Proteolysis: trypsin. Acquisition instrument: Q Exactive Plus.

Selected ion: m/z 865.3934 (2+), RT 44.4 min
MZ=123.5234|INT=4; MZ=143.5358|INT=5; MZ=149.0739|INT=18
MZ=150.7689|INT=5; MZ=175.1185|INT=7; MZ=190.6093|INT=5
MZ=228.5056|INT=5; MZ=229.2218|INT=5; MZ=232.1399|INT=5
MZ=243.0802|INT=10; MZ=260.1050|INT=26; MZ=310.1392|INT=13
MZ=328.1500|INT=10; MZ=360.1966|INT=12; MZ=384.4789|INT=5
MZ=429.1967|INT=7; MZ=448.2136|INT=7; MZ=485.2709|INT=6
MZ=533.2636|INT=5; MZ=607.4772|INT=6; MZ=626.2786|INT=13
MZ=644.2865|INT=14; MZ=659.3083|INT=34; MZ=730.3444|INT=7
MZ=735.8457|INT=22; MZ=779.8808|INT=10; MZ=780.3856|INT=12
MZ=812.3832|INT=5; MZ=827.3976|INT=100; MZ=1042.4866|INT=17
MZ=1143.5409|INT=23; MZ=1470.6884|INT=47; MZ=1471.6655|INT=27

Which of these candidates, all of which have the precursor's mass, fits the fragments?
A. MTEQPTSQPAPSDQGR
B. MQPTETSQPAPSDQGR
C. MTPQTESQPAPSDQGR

Option B: MQPTETSQPAPSDQGR. Matched b and y ions: 8 for A, 11 for B and 7 for C.

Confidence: 99%
Marked peaks:
mz,ion
175.1185,y1
232.1399,y2
243.0802,b2-NH3
260.1050,b2
310.1392,internal PTE-H2O
328.1500,internal PTE
360.1966,y3
429.1967,internal PTET
644.2865,internal PTETSQ
659.3083,y6
730.3444,y7
735.8457,y14^2
827.3976,y8
1042.4866,y10
1143.5409,y11
1470.6884,y14